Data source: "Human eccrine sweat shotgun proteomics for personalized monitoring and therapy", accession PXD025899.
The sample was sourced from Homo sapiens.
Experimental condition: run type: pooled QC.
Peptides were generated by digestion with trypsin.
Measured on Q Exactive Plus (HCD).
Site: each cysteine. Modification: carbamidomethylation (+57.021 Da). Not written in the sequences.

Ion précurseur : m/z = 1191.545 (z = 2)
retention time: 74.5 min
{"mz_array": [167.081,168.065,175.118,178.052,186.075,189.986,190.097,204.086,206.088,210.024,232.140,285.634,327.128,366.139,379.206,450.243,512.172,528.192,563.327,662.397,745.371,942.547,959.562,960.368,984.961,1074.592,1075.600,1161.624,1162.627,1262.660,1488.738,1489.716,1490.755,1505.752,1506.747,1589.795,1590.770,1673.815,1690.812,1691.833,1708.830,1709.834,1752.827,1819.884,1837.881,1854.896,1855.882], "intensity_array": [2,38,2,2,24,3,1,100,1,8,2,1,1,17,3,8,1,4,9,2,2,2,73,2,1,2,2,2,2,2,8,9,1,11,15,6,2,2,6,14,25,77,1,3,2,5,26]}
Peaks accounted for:
175.118,y(1)
232.140,y(2)
379.206,y(3)
450.243,y(4)
563.327,y(5)
662.397,y(6)
959.562,y(9)
1074.592,y(10)
1161.624,y(11)
1262.660,y(12)
942.547,y(9)-NH3
327.128,b(3)-H2O
168.065,HexNAc-2H2O oxonium
186.075,HexNAc-H2O oxonium
204.086,HexNAc oxonium
366.139,HexHexNAc oxonium
528.192,Hex2HexNAc oxonium
1505.752,Y0
1708.830,Y1
1854.896,Y1+Fuc
1075.600,y(10) isotope
1162.627,y(11) isotope
1506.747,Y0 isotope
Best match: EN[Glycan:HexNAc2Hex2Fuc1]TSDPSLVIAFGR, very likely, 90%
Explained intensity: 66% | Cleavages seen: 10 of 13 | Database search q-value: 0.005 | Residues the ladder does not order: E1-N2, P6-L8